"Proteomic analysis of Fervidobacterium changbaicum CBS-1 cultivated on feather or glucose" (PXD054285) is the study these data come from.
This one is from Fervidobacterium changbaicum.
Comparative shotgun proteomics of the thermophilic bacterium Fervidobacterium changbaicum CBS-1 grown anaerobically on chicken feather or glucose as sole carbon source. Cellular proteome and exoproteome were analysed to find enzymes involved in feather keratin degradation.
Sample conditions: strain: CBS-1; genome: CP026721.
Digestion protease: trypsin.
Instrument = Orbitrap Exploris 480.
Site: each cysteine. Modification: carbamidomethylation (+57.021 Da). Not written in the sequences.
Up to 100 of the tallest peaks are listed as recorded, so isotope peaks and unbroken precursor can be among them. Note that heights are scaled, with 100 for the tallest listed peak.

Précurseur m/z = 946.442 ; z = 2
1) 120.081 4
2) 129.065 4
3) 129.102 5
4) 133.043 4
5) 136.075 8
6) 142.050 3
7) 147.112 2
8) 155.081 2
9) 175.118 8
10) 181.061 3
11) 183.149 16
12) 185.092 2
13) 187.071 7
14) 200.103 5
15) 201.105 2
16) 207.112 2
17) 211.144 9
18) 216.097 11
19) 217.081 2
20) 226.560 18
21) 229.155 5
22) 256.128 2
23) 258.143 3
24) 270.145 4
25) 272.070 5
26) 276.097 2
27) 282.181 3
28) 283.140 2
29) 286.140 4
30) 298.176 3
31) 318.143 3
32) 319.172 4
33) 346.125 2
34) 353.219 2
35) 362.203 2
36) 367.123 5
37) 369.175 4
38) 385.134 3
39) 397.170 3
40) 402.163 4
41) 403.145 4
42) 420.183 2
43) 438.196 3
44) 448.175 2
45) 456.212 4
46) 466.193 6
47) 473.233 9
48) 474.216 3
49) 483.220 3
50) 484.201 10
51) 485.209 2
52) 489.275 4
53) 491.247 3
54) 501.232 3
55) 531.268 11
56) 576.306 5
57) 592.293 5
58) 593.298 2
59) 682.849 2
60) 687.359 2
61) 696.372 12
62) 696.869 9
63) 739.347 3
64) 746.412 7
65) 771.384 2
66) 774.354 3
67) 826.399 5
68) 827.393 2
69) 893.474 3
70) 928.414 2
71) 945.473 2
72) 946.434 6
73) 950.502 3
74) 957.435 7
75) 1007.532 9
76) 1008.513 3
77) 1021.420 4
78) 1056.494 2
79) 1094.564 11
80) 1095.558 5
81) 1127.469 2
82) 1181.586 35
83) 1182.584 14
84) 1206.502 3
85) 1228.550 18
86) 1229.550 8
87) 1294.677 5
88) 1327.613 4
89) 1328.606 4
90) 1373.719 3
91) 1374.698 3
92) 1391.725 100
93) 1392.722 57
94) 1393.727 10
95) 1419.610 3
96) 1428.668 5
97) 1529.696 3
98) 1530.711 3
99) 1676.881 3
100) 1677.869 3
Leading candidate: GAAYTTVGDVMSFTETNK
Probability: 0.99
PTMs: none; Elemental formula: C81H126N20O30S; Calculated mass: 1890.8669 Da; Share of listed intensity explained: 18%; Backbone bonds with an ion: 13 of 17; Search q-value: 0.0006; From protein: Uncharacterized protein (CBS1_09925, A0AAE6CEC7); Location: 88-105; Taxon: Fervidobacterium changbaicum; Precursor neutral mass: 1890.869 Da; Stretches of unproven order: G1-A2, G8-D9, S12-F13, T16-N17
Peaks accounted for:
| m/z | ion |
|---|---|
| 147.11 | y1 |
| 362.20 | y3 |
| 491.25 | y4 |
| 592.29 | y5 |
| 826.40 | y7 |
| 957.44 | y8 |
| 1056.49 | y9 |
| 1228.55 | y11 |
| 1327.61 | y12 |
| 1428.67 | y13 |
| 1529.70 | y14 |
| 129.07 | b2 |
| 200.10 | b3 |
| 129.10 | y1-H2O |
| 473.23 | y4-H2O |
| 474.22 | y4-NH3 |
| 946.43 | p++ |
| 120.08 | F immonium |
| 136.08 | Y immonium |
| 593.30 | y5 iso1 |
| 1229.55 | y11 iso1 |
| 1328.61 | y12 iso1 |
| 1530.71 | y14 iso1 |